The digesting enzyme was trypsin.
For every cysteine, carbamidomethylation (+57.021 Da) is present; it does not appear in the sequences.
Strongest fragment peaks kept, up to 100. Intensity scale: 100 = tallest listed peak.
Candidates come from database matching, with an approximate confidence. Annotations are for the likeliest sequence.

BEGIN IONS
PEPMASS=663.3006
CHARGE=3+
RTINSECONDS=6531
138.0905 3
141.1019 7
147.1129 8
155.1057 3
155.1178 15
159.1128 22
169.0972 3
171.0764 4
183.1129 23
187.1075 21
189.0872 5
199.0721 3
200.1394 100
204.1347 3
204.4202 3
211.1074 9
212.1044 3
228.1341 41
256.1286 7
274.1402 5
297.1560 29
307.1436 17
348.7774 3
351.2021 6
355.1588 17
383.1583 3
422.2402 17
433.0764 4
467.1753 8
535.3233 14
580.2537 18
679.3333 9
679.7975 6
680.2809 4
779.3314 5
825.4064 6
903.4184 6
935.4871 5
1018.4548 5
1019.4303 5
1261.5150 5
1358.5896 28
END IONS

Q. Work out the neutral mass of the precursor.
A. The m/z less the proton mass (1.00728), all multiplied by 3, is 1986.880 Da.

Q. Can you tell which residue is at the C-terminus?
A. K = lysine.

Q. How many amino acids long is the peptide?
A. Residue count: 17.

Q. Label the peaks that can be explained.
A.
147.11	y1
159.11	int SV-CO
169.10	int SV-H2O
187.11	int SV
200.14	a2
211.11	b2-NH3
212.10	int PN
228.13	b2
256.13	int SVS-H2O
274.14	int SVS
297.16	b3-H2O
307.14	y2
467.18	y3
580.25	y4
679.33	y5
679.80	y11++
779.33	y13-NH3++
903.42	y7
1018.45	y8
1261.52	y10
1358.59	y11

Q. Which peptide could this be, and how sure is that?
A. NLSVSEPNEDSHVLCCK
Est. probability: 99%

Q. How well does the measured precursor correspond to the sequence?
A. We calculate m/z 663.2998, so the error is +1.2 ppm.

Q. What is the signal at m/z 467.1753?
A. Assignment for m/z 467.1753: y3, i.e. the last 3 residues (CCK), charge 1+.